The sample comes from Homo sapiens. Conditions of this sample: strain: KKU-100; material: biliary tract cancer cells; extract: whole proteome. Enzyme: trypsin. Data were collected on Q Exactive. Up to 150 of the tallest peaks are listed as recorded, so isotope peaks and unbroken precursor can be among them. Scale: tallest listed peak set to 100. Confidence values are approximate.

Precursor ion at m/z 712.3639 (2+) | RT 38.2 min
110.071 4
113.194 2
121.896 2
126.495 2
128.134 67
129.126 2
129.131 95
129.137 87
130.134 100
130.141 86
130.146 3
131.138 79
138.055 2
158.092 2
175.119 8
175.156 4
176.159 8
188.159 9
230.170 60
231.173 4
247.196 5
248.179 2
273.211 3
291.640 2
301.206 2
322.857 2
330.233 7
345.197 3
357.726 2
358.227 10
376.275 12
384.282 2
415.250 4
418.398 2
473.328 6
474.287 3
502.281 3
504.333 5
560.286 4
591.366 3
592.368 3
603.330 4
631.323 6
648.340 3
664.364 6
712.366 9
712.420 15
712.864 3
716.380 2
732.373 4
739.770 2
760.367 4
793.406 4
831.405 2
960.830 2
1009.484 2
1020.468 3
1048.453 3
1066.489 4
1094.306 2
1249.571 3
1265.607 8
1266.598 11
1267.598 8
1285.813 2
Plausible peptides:
- (tmt)-QGSEEC(cam)QK(tmt)	0.99
PTMs: a TMT 6/10/11-plex tag on the N-terminus, carbamidomethylation on C6 and a TMT 6/10/11-plex tag on K8
Formula: C52[13C]8H100N14[15N]2O21S
Monoisotopic mass: 1422.7179 Da
Mass error: -3.2 ppm
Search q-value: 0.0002
From protein: Probable ATP-dependent RNA helicase DHX34 (DHX34, Q14147)
Protein positions: 52-59
Protein's organism: Homo sapiens
Observed mass: 1422.713 Da
Residues whose order the peaks leave open: none
Peaks accounted for:
y1 376.275
y2 504.333
y3 664.364
y4 793.406
y6 1009.484
b1 358.227
b2 415.250
b3 502.281
b4 631.323
b5 760.367
b7 1048.453
a1 330.233
a3 474.287
a4 603.330
a5 732.373
parent++ 712.366
whole tag 230.170
reporter ion 128.134
reporter ion 129.126
reporter ion 129.131
reporter ion 129.137
reporter ion 130.134
reporter ion 130.141
reporter ion 130.146
reporter ion 131.138
whole tag isotope 231.173
parent++ isotope 712.864